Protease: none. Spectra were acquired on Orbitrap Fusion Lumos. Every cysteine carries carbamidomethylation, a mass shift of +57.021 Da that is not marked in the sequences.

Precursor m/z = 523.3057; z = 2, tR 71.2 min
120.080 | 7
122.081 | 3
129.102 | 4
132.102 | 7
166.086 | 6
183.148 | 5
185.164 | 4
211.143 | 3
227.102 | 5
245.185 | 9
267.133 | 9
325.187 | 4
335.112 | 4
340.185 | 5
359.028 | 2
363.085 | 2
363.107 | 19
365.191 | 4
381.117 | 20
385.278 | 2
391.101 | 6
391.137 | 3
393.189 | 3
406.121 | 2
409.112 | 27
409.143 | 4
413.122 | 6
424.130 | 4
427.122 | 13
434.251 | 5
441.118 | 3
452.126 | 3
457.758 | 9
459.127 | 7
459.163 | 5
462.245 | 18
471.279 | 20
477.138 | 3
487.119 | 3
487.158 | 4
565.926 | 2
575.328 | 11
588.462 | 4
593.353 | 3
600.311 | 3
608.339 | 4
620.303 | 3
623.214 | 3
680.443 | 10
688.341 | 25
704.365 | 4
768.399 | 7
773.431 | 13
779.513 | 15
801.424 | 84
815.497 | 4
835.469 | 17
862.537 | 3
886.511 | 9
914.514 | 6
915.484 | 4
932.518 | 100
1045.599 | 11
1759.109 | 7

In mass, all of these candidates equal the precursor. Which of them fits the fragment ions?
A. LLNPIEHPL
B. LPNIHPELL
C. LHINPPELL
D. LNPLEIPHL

It's B: LPNIHPELL. Matching b and y ions: 5 for A, 12 for B, 8 for C and 6 for D.

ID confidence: very strong, 99%
Assigned peaks:
132.102,y1
245.185,y2
471.279,y4
608.339,y5
835.469,y7
932.518,y8
211.143,b2
325.187,b3
575.328,b5
801.424,b7
914.514,b8
457.758,b8(2+)
915.484,y8-NH3
183.148,a2
773.431,a7
886.511,a8
1045.599,prec
227.102,internal PE
340.185,internal PEL
365.191,internal NIH
462.245,internal PNIH
688.341,internal PNIHPE